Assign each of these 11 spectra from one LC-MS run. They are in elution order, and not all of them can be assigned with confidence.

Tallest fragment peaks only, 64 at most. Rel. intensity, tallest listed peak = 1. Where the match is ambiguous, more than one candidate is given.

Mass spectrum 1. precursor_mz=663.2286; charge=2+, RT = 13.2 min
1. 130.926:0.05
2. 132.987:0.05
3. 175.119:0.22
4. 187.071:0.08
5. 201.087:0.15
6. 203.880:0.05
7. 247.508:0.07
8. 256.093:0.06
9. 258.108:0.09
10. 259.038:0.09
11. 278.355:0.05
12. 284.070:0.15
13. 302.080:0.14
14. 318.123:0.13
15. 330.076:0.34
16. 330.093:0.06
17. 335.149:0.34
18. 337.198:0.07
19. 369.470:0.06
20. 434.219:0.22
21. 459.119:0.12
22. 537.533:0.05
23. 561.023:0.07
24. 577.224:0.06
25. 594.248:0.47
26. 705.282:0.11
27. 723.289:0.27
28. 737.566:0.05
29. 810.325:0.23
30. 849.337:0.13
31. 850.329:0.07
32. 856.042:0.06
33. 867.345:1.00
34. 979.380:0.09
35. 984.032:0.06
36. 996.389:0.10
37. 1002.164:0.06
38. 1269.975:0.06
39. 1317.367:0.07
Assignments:
- 175.119: y1 +R
- 335.149: y2 +C[Carbamidomethyl]
- 434.219: y3 +V
- 594.248: y4 +C[Carbamidomethyl]
- 723.289: y5 +E
- 810.325: y6 +S
- 867.345: y7 +G
- 996.389: y8 +E
- 259.038: b2 +C[Pyro-carbamidomethyl]D
- 330.076: b3 +A
- 459.119: b4 +E
- 318.123: y2-NH3
- 577.224: y4-NH3
- 705.282: y5-H2O
- 849.337: y7-H2O
- 302.080: a3
- 187.071: internal DA
- 201.087: internal AE
- 258.108: internal AEG
First choice: C[Pyro-carbamidomethyl]DAEGSEC[Carbamidomethyl]VC[Carbamidomethyl]R (75%)
Precursor neutral mass: 1324.443 Da

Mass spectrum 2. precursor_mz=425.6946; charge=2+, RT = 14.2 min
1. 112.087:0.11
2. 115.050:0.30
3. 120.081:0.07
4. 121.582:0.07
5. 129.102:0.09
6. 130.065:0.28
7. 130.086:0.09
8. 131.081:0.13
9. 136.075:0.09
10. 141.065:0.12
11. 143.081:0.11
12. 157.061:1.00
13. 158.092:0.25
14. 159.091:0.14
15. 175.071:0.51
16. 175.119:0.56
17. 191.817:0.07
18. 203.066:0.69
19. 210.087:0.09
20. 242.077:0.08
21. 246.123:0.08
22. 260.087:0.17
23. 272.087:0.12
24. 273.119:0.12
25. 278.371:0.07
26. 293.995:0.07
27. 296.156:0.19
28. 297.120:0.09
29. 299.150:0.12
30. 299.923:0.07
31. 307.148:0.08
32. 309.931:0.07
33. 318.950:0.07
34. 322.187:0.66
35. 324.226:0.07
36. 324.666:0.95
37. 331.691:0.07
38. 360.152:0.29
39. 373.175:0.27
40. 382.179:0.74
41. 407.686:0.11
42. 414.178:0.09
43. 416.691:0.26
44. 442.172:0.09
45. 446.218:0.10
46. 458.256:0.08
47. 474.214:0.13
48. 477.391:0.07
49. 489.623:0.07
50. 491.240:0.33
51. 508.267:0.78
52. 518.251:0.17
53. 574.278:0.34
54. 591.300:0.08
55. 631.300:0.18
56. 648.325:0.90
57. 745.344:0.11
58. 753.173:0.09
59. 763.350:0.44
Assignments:
- 175.119: y1 +R
- 322.187: y2 +F
- 508.267: y3 +W
- 591.300: y4 +T[Dehydrated]
- 296.156: y4^2+
- 648.325: y5 +G
- 324.666: y5^2+
- 763.350: y6 +D
- 382.179: y6^2+
- 203.066: b2 +SD
- 260.087: b3 +G
- 158.092: y1-NH3
- 491.240: y3-NH3
- 574.278: y4-NH3
- 631.300: y5-NH3
- 745.344: y6-H2O
- 373.175: y6-H2O^2+
- 242.077: b3-H2O
- 175.071: a2
- 416.691: p-H2O^2+
- 141.065: internal GT[Dehydrated]
- 442.172: internal DGT[Dehydrated]W
- 474.214: internal GT[Dehydrated]WF
- 112.087: immonium R-NH3
- 120.081: immonium F
- 159.091: immonium W
First choice: SDGT[Dehydrated]WFR (90%)
Monoisotopic mass: 849.3770 Da
Precursor neutral mass: 849.375 Da
Stretches of unproven order: none

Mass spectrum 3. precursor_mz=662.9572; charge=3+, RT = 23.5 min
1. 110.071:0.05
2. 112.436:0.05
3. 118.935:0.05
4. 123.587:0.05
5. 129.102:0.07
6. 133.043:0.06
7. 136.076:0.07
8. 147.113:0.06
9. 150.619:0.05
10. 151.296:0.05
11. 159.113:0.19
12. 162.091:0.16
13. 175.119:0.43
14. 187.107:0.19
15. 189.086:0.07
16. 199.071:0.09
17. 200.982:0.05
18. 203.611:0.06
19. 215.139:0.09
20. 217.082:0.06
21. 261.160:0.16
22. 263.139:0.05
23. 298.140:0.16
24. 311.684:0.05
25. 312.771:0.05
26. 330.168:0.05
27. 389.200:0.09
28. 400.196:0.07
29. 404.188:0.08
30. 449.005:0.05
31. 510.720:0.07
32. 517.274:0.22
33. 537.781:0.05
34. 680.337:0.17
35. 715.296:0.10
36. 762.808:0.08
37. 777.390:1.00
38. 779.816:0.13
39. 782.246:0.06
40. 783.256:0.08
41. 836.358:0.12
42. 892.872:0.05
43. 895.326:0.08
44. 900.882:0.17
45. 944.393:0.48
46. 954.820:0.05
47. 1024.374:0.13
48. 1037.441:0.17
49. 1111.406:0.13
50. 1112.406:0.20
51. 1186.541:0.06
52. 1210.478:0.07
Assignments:
- 175.119: y1 +R
- 404.188: y3 +ND
- 517.274: y4 +L
- 680.337: y5 +Y
- 777.390: y6 +P
- 389.200: y6^2+
- 715.296: y11^2+
- 779.816: y12^2+ +E
- 836.358: y13^2+ +I
- 900.882: y14^2+ +E
- 944.393: y15^2+ +S
- 187.107: b2 +VS
- 1210.478: b10
- 298.140: b3-H2O
- 159.113: a2
- 189.086: internal SE-CO
- 199.071: internal SE-H2O
- 217.082: internal SE
- 330.168: internal SEI
- 136.076: immonium Y
First choice: VSEIEEEQEDPYLNDR, carrying a sodium ion in place of a proton (+21.982 Da) at an undetermined site (90%)
Precursor neutral mass: 1985.850 Da

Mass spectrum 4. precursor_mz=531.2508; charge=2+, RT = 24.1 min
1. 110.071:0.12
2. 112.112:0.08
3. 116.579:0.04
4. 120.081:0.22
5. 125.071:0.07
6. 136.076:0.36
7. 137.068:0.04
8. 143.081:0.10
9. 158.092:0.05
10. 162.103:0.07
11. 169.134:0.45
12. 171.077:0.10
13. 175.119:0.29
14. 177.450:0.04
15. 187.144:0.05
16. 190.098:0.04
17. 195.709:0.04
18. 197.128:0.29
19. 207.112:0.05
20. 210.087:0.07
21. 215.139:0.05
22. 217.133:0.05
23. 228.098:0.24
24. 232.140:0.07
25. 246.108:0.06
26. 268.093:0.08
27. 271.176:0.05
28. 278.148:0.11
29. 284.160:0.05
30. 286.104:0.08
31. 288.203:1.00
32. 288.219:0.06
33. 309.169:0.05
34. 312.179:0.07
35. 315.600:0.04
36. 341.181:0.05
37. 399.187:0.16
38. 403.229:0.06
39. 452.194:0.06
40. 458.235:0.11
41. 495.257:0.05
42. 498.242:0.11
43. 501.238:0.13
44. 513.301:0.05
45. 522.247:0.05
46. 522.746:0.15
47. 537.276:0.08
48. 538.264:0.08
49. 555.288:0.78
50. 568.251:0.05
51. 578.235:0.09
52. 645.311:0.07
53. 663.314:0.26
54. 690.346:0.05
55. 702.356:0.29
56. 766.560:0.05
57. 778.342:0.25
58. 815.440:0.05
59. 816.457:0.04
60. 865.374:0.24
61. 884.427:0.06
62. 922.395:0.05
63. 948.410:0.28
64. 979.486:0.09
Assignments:
- 175.119: y1 +R
- 288.203: y2 +L
- 403.229: y3 +D
- 663.314: y5 +ME
- 778.342: y6 +D
- 865.374: y7 +S
- 922.395: y8 +G
- 197.128: b2 +[Delta:H(2)C(2)]-LG
- 284.160: b3 +S
- 399.187: b4 +D
- 158.092: y1-NH3
- 271.176: y2-NH3
- 112.112: a1
- 169.134: a2
- 522.247: p-H2O^2+
First choice: [Delta:H(2)C(2)]-LGSDMEDLR (80%)
Precursor neutral mass: 1060.487 Da

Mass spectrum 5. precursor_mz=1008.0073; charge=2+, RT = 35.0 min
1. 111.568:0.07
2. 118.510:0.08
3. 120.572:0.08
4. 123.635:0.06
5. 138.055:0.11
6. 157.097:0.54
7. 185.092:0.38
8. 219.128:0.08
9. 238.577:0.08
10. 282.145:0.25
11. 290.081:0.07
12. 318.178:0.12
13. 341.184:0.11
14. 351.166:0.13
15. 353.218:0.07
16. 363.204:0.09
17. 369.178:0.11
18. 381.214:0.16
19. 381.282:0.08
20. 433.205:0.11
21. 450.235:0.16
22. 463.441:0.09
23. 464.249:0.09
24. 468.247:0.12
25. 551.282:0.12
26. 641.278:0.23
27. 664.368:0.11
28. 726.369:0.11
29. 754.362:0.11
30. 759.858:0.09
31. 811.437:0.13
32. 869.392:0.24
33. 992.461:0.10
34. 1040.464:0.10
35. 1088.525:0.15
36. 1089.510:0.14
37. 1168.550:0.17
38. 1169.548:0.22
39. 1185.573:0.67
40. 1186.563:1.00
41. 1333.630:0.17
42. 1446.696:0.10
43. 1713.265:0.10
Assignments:
- 318.178: y3 +GNK
- 433.205: y4 +N[Deamidated]
- 992.461: y9
- 1089.510: y10 +P
- 1186.563: y11 +P
- 1333.630: y12 +F
- 1446.696: y13 +L
- 185.092: b2 +SP
- 282.145: b3 +P
- 369.178: b4 +S
- 468.247: b5 +V
- 1168.550: y11-H2O
- 1169.548: y11-NH3
- 351.166: b4-H2O
- 450.235: b5-H2O
- 551.282: b6-H2O
- 664.368: b7-H2O
- 811.437: b8-H2O
- 157.097: a2
- 341.184: a4
- 381.214: internal PPSV
- 641.278: internal PPSTEE
First choice: SPPSVTLFPPSTEELN[Deamidated]GNK (90%)
Monoisotopic mass: 2013.9895 Da
Precursor neutral mass: 2014.000 Da
Stretches of unproven order: S1-P2, S11-L15, G17-K19

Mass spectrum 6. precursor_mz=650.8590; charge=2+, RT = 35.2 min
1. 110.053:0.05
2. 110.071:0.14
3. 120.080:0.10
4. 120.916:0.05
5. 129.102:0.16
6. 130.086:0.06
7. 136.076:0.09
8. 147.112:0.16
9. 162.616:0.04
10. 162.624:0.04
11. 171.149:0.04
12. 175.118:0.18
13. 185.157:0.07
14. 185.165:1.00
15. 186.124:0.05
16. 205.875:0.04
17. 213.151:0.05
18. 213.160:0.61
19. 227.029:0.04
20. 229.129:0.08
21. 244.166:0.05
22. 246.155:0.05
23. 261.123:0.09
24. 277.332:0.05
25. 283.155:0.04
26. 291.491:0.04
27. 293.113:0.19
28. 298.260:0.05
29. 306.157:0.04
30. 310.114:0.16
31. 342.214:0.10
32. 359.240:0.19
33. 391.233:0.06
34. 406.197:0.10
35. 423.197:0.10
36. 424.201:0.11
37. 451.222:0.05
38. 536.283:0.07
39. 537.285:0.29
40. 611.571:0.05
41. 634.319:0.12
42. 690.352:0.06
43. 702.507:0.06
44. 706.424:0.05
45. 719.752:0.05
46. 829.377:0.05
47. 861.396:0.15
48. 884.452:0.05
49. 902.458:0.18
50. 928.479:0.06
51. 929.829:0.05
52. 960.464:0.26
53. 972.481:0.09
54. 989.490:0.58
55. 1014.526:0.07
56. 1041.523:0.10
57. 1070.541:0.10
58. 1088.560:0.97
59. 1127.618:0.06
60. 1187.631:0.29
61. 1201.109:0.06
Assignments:
- 147.112: y1 +K
- 902.458: y7
- 989.490: y8 +S
- 1088.560: y9 +V
- 1187.631: y10 +V
- 213.160: b2 +IV
- 1041.523: b9
- 129.102: y1-H2O
- 130.086: y1-NH3
- 884.452: y7-H2O
- 1070.541: y9-H2O
- 185.165: a2
- 451.222: internal VSTY
- 136.076: immonium Y
First choice: IVVSTYLENLK with a sodium ion in place of a proton (+21.982 Da); the site is not settled (90%)
Precursor neutral mass: 1299.703 Da

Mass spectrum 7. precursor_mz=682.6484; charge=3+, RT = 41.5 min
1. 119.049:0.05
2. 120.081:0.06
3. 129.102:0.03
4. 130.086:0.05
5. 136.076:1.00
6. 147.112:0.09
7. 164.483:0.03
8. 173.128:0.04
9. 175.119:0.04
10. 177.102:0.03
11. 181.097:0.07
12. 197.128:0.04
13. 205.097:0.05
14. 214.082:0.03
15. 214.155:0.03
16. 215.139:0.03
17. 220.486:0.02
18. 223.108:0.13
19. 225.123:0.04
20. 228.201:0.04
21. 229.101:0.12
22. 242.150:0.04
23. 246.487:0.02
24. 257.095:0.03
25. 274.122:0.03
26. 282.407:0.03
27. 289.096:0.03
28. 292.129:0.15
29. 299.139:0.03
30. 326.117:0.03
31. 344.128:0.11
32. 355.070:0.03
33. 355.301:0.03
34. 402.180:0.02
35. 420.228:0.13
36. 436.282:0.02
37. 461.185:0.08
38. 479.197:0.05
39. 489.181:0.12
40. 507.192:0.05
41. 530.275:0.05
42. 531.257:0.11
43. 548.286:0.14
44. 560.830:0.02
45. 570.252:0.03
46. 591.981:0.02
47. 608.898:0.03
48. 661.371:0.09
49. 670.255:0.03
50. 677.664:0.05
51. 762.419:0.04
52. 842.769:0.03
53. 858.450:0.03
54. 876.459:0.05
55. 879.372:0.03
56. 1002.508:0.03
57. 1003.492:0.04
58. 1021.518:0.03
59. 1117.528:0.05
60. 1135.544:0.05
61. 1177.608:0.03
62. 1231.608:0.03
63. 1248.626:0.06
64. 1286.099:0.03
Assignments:
- 147.112: y1 +K
- 420.228: y3 +C[Carbamidomethyl]I
- 548.286: y4 +Q
- 661.371: y5 +I
- 762.419: y6 +T
- 876.459: y7 +N
- 1135.544: y10 +DGS
- 1248.626: y11 +L
- 257.095: b2 +C[Pyro-carbamidomethyl]L
- 344.128: b3 +S
- 507.192: b4 +Y
- 670.255: b5 +Y
- 129.102: y1-H2O
- 130.086: y1-NH3
- 530.275: y4-H2O
- 531.257: y4-NH3
- 858.450: y7-H2O
- 1002.508: y9-H2O
- 1003.492: y9-NH3
- 1117.528: y10-H2O
- 1231.608: y11-NH3
- 326.117: b3-H2O
- 489.181: b4-H2O
- 229.101: a2
- 479.197: a4
- 197.128: internal TI-H2O
- 214.155: internal QL-CO
- 215.139: internal TI
- 242.150: internal QL
- 274.122: internal C[Carbamidomethyl]I
- 289.096: internal QC[Carbamidomethyl]
- 292.129: internal YQ
- 402.180: internal IQC[Carbamidomethyl]
- 136.076: immonium Y
First choice: C[Pyro-carbamidomethyl]LSYYQLDGSNTIQC[Carbamidomethyl]IK (75%)
Precursor neutral mass: 2044.923 Da

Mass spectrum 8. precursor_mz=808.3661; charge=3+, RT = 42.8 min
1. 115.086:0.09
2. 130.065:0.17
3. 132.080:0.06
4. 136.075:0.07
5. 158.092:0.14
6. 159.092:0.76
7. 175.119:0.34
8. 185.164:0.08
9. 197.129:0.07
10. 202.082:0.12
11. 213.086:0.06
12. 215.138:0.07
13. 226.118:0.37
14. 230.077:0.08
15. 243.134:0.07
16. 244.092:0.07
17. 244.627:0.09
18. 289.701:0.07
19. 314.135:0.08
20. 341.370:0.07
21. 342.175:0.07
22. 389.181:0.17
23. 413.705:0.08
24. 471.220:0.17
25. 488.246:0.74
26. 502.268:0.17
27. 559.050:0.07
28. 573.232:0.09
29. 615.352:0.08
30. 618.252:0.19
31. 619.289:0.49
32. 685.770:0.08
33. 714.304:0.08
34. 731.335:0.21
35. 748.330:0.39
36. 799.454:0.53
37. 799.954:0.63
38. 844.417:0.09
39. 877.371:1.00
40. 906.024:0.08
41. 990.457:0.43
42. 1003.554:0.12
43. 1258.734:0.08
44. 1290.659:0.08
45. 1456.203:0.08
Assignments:
- 175.119: y1 +R
- 488.246: y4 +PSE
- 244.627: y4^2+
- 619.289: y5 +M
- 748.330: y6 +E
- 877.371: y7 +E
- 990.457: y8 +I
- 230.077: b2 +[Carbamidomethyl]-GD
- 618.252: b5 +PQY
- 731.335: b6 +L
- 844.417: b7 +L
- 158.092: y1-NH3
- 471.220: y4-NH3
- 714.304: b6-NH3
- 202.082: a2
- 213.086: internal DP
- 215.138: internal IE-CO
- 226.118: internal PQ
- 243.134: internal IE
- 314.135: internal PSE
- 389.181: internal PQY
- 502.268: internal PQYL
- 615.352: internal PQYLL
- 136.075: immonium Y
- 159.092: immonium W
First choice: [Carbamidomethyl]-GDPQYLLDSNSWIEEMPSER (40%); else GD[Carbamidomethyl]PQYLLDSNSWIEEMPSER (30%)
Positional isomers that this scan does not fully resolve.
Precursor neutral mass: 2422.076 Da

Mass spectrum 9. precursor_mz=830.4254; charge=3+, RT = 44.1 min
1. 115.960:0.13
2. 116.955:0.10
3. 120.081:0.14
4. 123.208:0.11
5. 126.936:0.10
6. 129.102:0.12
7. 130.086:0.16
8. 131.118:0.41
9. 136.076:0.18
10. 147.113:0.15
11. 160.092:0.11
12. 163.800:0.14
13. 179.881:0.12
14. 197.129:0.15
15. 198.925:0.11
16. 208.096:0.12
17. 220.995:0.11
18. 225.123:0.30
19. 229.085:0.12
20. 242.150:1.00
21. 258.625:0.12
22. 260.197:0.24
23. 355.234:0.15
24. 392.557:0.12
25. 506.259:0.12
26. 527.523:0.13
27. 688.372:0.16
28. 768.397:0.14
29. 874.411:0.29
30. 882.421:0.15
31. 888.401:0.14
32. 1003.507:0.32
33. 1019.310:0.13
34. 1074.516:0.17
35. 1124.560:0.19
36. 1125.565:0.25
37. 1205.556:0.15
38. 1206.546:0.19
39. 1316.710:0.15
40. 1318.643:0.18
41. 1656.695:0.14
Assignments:
- 147.113: y1 +K
- 260.197: y2 +L
- 1074.516: y10
- 1205.556: y11 +M
- 1318.643: y12 +I
- 1003.507: y18^2+
- 1124.560: y20^2+ +LE
- 242.150: b2 +LQ
- 355.234: b3 +L
- 129.102: y1-H2O
- 130.086: y1-NH3
- 225.123: b2-NH3
- 688.372: internal PGKEYL
- 136.076: immonium Y
First choice: LQLEPGKEYLIMGLDGATYDLK plus a sodium ion in place of a proton (+21.982 Da), site not determined (40%)
Precursor neutral mass: 2488.254 Da

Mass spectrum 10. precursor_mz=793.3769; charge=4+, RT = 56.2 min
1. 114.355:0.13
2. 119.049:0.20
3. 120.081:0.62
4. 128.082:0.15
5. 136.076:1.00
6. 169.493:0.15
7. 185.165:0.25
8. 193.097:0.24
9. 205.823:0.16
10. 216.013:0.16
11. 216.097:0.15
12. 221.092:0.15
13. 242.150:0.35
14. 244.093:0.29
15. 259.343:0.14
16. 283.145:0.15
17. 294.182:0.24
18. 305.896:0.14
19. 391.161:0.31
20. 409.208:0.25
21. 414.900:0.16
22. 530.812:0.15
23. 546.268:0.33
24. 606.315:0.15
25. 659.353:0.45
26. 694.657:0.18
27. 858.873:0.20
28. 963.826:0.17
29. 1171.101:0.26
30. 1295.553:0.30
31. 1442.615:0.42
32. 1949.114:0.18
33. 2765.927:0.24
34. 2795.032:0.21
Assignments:
- 294.182: y2 +FK
- 409.208: y3 +D
- 546.268: y4 +H
- 659.353: y5 +L
- 1295.553: y10
- 1442.615: y11 +F
- 858.873: y13-NH3^2+
- 216.097: internal SQ
- 242.150: internal QL
- 244.093: internal DQ
- 391.161: internal QFD
- 120.081: immonium F
- 136.076: immonium Y
First choice: LSQLQTYVIQFDQYFEDNYDLHDFK as its M+1 isotope (90%)
Monoisotopic mass: 3168.4716 Da
Precursor neutral mass: 3169.478 Da (M+1 peak)
Stretches of unproven order: L1-Y14, E16-D20, F24-K25

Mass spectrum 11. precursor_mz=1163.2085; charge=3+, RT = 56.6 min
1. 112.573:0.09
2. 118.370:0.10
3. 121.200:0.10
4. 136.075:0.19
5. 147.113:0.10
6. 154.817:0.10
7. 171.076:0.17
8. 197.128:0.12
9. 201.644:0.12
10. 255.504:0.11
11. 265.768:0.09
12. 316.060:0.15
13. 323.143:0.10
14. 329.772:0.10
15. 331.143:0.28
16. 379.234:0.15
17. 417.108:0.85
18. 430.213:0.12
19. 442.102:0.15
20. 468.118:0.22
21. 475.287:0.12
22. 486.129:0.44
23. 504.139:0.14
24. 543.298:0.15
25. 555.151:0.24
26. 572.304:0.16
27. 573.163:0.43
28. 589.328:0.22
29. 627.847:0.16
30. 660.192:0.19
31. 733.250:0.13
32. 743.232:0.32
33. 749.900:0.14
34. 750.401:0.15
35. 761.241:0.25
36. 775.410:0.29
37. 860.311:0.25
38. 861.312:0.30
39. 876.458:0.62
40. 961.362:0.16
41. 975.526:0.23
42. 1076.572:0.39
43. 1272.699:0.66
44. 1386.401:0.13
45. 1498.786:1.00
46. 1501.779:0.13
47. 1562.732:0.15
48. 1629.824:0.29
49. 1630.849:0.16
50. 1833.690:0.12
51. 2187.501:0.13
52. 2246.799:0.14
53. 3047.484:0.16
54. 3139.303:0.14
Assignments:
- 147.113: y1 +K
- 475.287: y5
- 589.328: y6 +N
- 775.410: y7 +W
- 876.458: y8 +T
- 975.526: y9 +V
- 1076.572: y10 +T
- 1272.699: y12 +PV
- 1498.786: y14 +PE
- 749.900: y14^2+
- 1629.824: y15 +M
- 316.060: b3 +C[Pyro-carbamidomethyl]GD
- 417.108: b4 +T
- 504.139: b5 +S
- 572.304: y6-NH3
- 627.847: y12-H2O^2+
- 486.129: b5-H2O
- 573.163: b6-H2O
- 660.192: b7-H2O
- 761.241: b8-H2O
- 860.311: b9-H2O
- 961.362: b10-H2O
- 197.128: internal PV
- 331.143: internal LGC[Carbamidomethyl]
- 430.213: internal GC[Carbamidomethyl]LV
- 136.075: immonium Y
- 750.401: y14^2+ iso1
First choice: C[Pyro-carbamidomethyl]GDTSSSTVTLGC[Carbamidomethyl]LVSSYMPEPVTVTWNSGALK (40%)
Precursor neutral mass: 3486.604 Da

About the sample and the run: Protein digestion was performed with trypsin. These spectra were measured on Q Exactive.